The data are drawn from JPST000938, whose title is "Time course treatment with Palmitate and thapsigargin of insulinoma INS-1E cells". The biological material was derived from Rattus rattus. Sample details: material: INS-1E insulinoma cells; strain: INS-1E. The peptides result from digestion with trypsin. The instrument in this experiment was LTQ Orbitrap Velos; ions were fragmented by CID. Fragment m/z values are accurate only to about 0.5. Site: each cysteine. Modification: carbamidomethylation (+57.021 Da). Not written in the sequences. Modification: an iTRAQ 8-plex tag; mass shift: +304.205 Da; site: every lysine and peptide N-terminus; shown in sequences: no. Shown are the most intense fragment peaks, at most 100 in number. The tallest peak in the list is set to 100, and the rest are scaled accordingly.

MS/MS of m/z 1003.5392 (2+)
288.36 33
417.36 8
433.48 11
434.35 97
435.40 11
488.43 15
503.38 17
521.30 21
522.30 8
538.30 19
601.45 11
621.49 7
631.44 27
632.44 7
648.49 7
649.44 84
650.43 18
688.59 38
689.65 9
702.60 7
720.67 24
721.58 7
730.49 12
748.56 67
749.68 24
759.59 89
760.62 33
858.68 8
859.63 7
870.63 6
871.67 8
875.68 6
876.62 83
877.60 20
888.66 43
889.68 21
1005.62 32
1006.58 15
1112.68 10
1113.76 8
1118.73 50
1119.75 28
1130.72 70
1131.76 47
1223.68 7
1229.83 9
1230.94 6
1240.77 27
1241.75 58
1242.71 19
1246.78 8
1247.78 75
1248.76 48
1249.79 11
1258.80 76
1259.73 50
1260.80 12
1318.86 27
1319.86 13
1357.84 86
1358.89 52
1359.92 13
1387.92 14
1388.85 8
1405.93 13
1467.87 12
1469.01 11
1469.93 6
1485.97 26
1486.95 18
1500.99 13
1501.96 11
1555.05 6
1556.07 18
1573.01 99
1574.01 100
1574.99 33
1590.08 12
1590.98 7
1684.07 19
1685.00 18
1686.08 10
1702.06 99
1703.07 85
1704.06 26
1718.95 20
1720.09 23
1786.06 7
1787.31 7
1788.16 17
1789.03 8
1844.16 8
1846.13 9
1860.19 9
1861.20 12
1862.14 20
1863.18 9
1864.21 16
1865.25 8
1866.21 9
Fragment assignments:
y2+ 288.36
y3+ 417.36
y4+ 488.43
y5+ 601.45
y6+ 688.59
y7+ 759.59
y8+ 888.66
y10+ 1130.72
y11+ 1258.80
y12+ 1357.84
y13+ 1485.97
y14+ 1573.01
b1+ 434.35
b2+ 521.30
b3+ 649.44
b4+ 748.56
b5+ 876.62
b6+ 1005.62
b7+ 1118.73
b8+ 1247.78
b9+ 1318.86
b10+ 1405.93
b12+ 1590.08
b13+ 1718.95
y8-H2O+ 870.63
y8-NH3+ 871.67
y10-H2O+ 1112.68
y11-H2O+ 1240.77
y11-NH3+ 1241.75
y13-H2O+ 1467.87
y14-H2O+ 1555.05
b2-H2O+ 503.38
b3-H2O+ 631.44
b4-H2O+ 730.49
b5-H2O+ 858.68
b8-H2O+ 1229.83
b10-H2O+ 1387.92
b11-H2O+ 1500.99
a3+ 621.49
b1+ isotope 435.40
b2+ isotope 522.30
b3+ isotope 650.43
y6+ isotope 689.65
b4+ isotope 749.68
y7+ isotope 760.62
b5+ isotope 877.60
y8+ isotope 889.68
b6+ isotope 1006.58
y10-H2O+ isotope 1113.76
b7+ isotope 1119.75
y10+ isotope 1131.76
b8-H2O+ isotope 1230.94
y11-NH3+ isotope 1242.71
b8+ isotope 1248.76
y11+ isotope 1259.73
b9+ isotope 1319.86
y12+ isotope 1358.89
y13-H2O+ isotope 1469.01
y13+ isotope 1486.95
b11-H2O+ isotope 1501.96
y14+ isotope 1574.01
b12+ isotope 1590.98
b13+ isotope 1720.09
Best match: ESQVQELEASLAELR, 0.99
Mods: only the fixed ones | Precursor mass error: +0.2 ppm | Intensity explained: 77% | Bonds covered: 13 of 14 | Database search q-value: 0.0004 | From protein: Golgin subfamily A member 2 (Golga2, Q62839) | Position in protein: 429-443 | Neutral mass: 2005.064 Da